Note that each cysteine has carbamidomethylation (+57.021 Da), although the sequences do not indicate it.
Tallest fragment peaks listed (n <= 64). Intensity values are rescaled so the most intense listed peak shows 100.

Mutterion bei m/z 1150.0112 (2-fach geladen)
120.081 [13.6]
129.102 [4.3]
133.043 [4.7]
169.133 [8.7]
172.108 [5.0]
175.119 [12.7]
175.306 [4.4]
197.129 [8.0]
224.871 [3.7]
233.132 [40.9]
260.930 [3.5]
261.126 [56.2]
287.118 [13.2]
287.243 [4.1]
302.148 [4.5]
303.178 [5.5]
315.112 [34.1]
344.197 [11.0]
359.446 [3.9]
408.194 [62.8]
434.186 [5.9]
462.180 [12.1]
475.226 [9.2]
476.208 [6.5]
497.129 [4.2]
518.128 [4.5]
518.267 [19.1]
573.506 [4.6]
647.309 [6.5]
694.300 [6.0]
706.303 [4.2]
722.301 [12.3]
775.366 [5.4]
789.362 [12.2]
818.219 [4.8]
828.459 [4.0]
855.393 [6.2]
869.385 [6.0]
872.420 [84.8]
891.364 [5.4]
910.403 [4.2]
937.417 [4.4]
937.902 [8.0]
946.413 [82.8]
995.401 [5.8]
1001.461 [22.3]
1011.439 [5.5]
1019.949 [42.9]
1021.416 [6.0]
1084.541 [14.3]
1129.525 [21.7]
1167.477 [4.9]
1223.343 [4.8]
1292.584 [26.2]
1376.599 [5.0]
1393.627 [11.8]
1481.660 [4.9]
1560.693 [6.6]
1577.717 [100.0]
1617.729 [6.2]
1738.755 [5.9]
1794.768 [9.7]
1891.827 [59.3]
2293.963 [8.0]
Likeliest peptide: M[+15.9949]IFPGCPSTYQEPQESQQR (prob. 0.99)
Modifications: oxidation on M1
Molecular formula: C97H147N27O34S2
Matched intensity: 84%
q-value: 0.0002
Source protein: Glycinin G2 (GY2, P04405)
Protein positions: 99-117
Taxon: Glycine max
Assignments:
175.119  y1
303.178  y2
518.267  y4
647.309  y5
775.366  y6
872.420  y7
1001.461  y8
1129.525  y9
1292.584  y10
1393.627  y11
1577.717  y13
789.362  y13²⁺
869.385  y14²⁺
1794.768  y15
1891.827  y16
946.413  y16²⁺
1019.949  y17²⁺
261.126  b2
408.194  b3
722.301  b6
855.393  y7-NH3
1376.599  y11-NH3
1560.693  y13-NH3
937.417  y16-H2O²⁺
937.902  y16-NH3²⁺
1011.439  y17-NH3²⁺
197.129  b2-CH4SO
344.197  b3-CH4SO
233.132  a2
694.300  a6
302.148  internal FPG
315.112  internal PGC
462.180  internal FPGC
706.303  internal PSTYQE
120.081  immonium F
133.043  immonium C(cam)

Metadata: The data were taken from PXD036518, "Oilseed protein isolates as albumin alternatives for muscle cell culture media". Protease for the digest: trypsin. MS instrument: Orbitrap Exploris 480 | fragmentation: HCD.